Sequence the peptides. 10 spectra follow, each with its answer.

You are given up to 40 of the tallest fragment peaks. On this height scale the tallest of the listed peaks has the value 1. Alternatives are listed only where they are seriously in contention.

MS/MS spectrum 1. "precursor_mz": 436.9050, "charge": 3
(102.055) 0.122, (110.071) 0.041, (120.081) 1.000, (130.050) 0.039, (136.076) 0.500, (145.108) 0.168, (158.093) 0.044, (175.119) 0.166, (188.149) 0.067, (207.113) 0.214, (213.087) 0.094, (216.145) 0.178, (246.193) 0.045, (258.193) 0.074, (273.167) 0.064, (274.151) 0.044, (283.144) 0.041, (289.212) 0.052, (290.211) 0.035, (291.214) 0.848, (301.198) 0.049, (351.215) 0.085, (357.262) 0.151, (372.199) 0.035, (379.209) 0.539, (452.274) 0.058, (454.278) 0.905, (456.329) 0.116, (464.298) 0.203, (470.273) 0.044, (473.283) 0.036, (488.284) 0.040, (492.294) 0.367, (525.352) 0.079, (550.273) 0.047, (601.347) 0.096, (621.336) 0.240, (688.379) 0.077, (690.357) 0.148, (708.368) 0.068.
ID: (itraq4)-AYLESFYK(itraq4)
Probability: 99%
Annotation: 102.06 is immonium E | 120.08 is immonium F | 136.08 is immonium Y | 145.11 is cleaved tag | 188.15 is a1 | 216.15 is b1 | 291.21 is y1 | 351.22 is a2 | 379.21 is b2 | 454.28 is y2 | 464.30 is a3 | 492.29 is b3 | 601.35 is y3 | 621.34 is b4 | 688.38 is y4 | 690.36 is b5-H2O | 708.37 is b5

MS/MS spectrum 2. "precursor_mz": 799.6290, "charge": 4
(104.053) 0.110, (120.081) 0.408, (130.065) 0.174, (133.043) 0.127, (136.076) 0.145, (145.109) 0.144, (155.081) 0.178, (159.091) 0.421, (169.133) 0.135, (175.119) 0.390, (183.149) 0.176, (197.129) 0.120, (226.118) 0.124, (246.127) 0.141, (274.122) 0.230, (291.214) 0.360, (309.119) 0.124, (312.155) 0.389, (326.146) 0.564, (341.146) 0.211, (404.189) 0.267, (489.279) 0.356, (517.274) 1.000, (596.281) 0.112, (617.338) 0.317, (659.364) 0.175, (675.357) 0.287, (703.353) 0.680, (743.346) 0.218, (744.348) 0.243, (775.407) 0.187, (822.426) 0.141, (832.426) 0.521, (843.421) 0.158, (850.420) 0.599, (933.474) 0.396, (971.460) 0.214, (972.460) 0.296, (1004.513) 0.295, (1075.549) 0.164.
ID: (itraq4)-DSGLWFPVDPGADASLC(cam)GMAATGASGTNAVR
Probability: 90%
Annotation: 104.05 is immonium M | 120.08 is immonium F | 133.04 is immonium C(cam) | 145.11 is cleaved tag | 155.08 is PG internal | 159.09 is immonium W | 169.13 is PV-CO internal | 175.12 is y1 | 197.13 is PV internal | 226.12 is PGA internal | 246.13 is LC(cam)-CO internal | 274.12 is LC(cam) internal | 312.16 is PVD internal | 341.15 is DPGA internal | 404.19 is b3 | 489.28 is a4 | 517.27 is b4 | 617.34 is y6 | 675.36 is a5 | 703.35 is b5 | 775.41 is y8 | 822.43 is a6 | 832.43 is y9 | 850.42 is b6 | 933.47 is y10 | 1004.51 is y11 | 1075.55 is y12

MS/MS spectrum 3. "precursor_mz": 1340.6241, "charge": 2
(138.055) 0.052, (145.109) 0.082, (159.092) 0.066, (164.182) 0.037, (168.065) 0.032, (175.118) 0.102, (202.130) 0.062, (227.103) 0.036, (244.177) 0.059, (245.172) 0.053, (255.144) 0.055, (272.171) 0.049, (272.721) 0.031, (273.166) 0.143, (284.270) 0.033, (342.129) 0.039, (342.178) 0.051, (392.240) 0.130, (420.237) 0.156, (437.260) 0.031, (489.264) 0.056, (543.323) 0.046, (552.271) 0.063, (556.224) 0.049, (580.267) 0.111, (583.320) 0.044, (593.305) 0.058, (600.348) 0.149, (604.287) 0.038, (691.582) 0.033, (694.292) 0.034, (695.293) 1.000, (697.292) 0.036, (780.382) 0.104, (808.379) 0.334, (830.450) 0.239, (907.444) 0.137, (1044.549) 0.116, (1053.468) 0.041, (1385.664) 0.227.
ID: (itraq4)-GAFC(cam)DLVWSDPEDVDTWAISPR
Probability: 99%
Annotation: 145.11 is cleaved tag | 159.09 is immonium W | 175.12 is y1 | 202.13 is b1 | 227.10 is PE internal | 245.17 is a2 | 255.14 is y2-NH3 | 272.17 is y2 | 273.17 is b2 | 342.13 is DPE internal | 342.18 is y3-NH3 | 392.24 is a3 | 420.24 is b3 | 543.32 is y5 | 552.27 is a4 | 556.22 is PEDVD internal | 580.27 is b4 | 695.29 is b5 | 780.38 is a6 | 808.38 is b6 | 830.45 is y7 | 907.44 is b7 | 1044.55 is y9 | 1385.66 is y12

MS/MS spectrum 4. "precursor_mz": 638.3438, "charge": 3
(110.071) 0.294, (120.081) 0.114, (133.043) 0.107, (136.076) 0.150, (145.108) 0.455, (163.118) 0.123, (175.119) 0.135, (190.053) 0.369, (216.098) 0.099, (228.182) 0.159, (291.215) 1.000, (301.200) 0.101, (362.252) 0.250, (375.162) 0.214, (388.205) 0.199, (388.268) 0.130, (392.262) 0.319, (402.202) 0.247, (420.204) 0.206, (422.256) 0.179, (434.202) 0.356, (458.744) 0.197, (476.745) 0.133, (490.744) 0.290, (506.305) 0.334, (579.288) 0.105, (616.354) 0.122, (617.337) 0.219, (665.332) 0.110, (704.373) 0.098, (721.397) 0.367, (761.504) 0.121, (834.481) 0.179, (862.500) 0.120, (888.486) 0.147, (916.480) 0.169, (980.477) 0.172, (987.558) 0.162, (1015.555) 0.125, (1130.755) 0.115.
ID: (ac)-M(ox)MGHRPVLVLSQNTK(itraq4)
Probability: 99%
Annotation: 110.07 is immonium H | 145.11 is cleaved tag | 190.05 is b1 | 216.10 is SQ internal | 291.22 is y1 | 392.26 is y2 | 434.20 is b7(2+) | 490.74 is b8(2+) | 506.31 is y3 | 616.35 is y4-H2O | 617.34 is y4-NH3 | 721.40 is y5 | 834.48 is y6 | 862.50 is y14(2+) | 916.48 is b8-CH4SO | 980.48 is b8 | 1015.56 is b9-CH4SO

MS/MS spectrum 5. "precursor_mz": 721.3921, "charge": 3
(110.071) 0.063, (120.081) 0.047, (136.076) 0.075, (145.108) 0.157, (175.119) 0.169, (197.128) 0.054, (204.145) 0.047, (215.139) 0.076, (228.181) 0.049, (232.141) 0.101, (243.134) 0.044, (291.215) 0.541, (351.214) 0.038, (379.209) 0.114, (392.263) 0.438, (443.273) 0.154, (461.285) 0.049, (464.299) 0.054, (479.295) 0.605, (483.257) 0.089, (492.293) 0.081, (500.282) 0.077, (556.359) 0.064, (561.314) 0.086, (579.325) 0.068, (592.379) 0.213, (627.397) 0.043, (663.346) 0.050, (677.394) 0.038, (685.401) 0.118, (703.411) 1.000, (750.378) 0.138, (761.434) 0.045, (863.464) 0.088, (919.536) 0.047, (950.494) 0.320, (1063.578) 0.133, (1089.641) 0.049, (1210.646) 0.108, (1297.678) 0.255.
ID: (itraq4)-VAGALAEEGMGLEEITK(itraq4)R
Probability: 90%
Annotation: 145.11 is cleaved tag | 175.12 is y1 | 443.27 is b4 | 556.36 is b5 | 627.40 is b6 | 919.54 is y6 | 1089.64 is y8

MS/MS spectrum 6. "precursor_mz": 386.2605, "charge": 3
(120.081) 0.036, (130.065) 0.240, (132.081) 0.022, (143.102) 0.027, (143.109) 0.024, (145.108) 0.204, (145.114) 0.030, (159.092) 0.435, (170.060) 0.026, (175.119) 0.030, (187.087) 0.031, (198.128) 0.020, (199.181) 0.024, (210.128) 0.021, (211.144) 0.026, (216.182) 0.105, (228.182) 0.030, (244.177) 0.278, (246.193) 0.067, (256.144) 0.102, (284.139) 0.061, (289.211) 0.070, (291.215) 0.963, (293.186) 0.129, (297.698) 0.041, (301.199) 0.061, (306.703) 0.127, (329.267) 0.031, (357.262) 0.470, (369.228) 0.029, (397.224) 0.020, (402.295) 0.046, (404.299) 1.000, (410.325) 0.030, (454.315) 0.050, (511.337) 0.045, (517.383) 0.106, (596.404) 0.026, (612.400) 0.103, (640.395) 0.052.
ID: (itraq4)-VLPWILK(itraq4)
Probability: 99%
Annotation: 145.11 is cleaved tag | 159.09 is immonium W | 211.14 is LP internal | 216.18 is a1 | 244.18 is b1 | 256.14 is PW-CO internal | 284.14 is PW internal | 291.22 is y1 | 329.27 is a2 | 357.26 is b2 | 397.22 is LPW internal | 404.30 is y2 | 454.32 is b3 | 517.38 is y3 | 612.40 is a4 | 640.40 is b4

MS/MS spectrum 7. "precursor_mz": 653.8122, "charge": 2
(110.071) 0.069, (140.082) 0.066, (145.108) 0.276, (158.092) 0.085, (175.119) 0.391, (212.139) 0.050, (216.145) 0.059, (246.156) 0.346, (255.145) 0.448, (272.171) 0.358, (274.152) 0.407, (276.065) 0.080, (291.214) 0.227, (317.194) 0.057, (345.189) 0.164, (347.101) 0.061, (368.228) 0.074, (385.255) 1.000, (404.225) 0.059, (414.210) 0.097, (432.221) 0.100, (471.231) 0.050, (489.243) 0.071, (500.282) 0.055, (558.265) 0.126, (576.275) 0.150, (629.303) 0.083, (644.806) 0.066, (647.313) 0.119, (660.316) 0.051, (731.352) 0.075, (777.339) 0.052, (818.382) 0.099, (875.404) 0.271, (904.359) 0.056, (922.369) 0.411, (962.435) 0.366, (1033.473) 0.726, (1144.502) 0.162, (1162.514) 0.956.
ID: (itraq4)-EASGSAC(cam)DLPR
Probability: 99%
Annotation: 145.11 is cleaved tag | 158.09 is y1-NH3 | 175.12 is y1 | 246.16 is a1 | 255.15 is y2-NH3 | 272.17 is y2 | 274.15 is b1 | 276.07 is C(cam)D internal | 317.19 is a2 | 345.19 is b2 | 347.10 is AC(cam)D internal | 368.23 is y3-NH3 | 385.26 is y3 | 404.23 is a3 | 414.21 is b3-H2O | 432.22 is b3 | 471.23 is b4-H2O | 489.24 is b4 | 500.28 is y4 | 558.27 is b5-H2O | 576.28 is b5 | 629.30 is b6-H2O | 644.81 is p-H2O(2+) | 647.31 is b6 | 660.32 is y5 | 731.35 is y6 | 818.38 is y7 | 875.40 is y8 | 904.36 is b8-H2O | 922.37 is b8 | 962.44 is y9 | 1033.47 is y10

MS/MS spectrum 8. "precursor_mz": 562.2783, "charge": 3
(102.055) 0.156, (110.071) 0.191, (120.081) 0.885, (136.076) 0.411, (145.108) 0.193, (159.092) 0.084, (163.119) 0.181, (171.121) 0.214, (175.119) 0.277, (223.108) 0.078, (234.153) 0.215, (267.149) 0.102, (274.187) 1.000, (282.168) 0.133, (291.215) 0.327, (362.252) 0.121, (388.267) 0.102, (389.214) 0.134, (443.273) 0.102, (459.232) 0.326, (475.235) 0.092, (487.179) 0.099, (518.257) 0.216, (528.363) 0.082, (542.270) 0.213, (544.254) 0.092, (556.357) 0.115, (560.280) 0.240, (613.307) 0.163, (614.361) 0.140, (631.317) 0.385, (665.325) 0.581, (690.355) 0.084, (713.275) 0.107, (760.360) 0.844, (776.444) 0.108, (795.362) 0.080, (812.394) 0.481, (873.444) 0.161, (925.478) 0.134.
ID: (itraq4)-AQDTAELFFEDVR
Probability: 99%
Annotation: 102.06 is immonium E | 120.08 is immonium F | 145.11 is cleaved tag | 175.12 is y1 | 274.19 is y2 | 389.21 is y3 | 459.23 is b3 | 518.26 is y4 | 542.27 is b4-H2O | 560.28 is b4 | 613.31 is b5-H2O | 631.32 is b5 | 665.33 is y5 | 760.36 is b6 | 795.36 is y6-NH3 | 812.39 is y6 | 873.44 is b7 | 925.48 is y7

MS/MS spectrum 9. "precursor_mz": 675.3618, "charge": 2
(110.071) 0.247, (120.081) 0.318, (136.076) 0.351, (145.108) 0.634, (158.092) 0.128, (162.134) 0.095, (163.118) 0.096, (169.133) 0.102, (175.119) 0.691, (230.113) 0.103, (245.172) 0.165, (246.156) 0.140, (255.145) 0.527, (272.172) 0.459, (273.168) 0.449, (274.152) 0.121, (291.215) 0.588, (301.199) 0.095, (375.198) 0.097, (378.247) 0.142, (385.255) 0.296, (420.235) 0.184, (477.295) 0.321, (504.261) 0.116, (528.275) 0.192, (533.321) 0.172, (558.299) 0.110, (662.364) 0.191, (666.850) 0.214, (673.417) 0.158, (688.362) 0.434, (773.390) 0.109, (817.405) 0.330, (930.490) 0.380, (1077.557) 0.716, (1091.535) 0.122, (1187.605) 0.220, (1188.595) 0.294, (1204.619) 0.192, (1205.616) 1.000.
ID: (itraq4)-QFLESSELPR
Probability: 99%
Annotation: 120.08 is immonium F | 145.11 is cleaved tag | 158.09 is y1-NH3 | 175.12 is y1 | 245.17 is a1 | 255.15 is y2-NH3 | 272.17 is y2 | 273.17 is b1 | 385.26 is y3 | 420.24 is b2 | 533.32 is b3 | 662.36 is b4 | 666.85 is p-NH3(2+) | 688.36 is y6 | 817.41 is y7 | 930.49 is y8 | 1077.56 is y9

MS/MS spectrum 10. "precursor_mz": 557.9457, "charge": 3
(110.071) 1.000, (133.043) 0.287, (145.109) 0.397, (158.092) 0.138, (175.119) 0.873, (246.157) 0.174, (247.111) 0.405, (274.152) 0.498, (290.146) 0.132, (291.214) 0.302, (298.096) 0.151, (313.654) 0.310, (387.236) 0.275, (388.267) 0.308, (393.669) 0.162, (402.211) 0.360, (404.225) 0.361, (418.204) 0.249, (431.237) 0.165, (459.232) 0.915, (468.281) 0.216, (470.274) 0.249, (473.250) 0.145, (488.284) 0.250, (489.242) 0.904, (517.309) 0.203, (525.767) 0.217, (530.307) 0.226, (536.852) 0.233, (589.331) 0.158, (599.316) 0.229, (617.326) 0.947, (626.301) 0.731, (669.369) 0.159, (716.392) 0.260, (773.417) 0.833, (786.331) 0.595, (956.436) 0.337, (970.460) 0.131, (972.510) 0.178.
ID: (itraq4)-EITEVGLC(cam)HAQDR
Probability: 99%
Annotation: 110.07 is immonium H | 133.04 is immonium C(cam) | 145.11 is cleaved tag | 158.09 is y1-NH3 | 175.12 is y1 | 246.16 is a1 | 274.15 is b1 | 290.15 is y2 | 298.10 is C(cam)H internal | 313.65 is y5(2+) | 387.24 is b2 | 393.67 is y6(2+) | 418.20 is y3 | 470.27 is b3-H2O | 488.28 is b3 | 489.24 is y4 | 589.33 is a4 | 599.32 is b4-H2O | 617.33 is b4 | 626.30 is y5 | 716.39 is b5 | 773.42 is b6 | 786.33 is y6 | 956.44 is y8

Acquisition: Origin (species): Mus musculus. Conditions of this sample: material: sperm; itraq mix: Cmtm4 knockout and wild type. Protease used: trypsin. The instrument used was Q Exactive.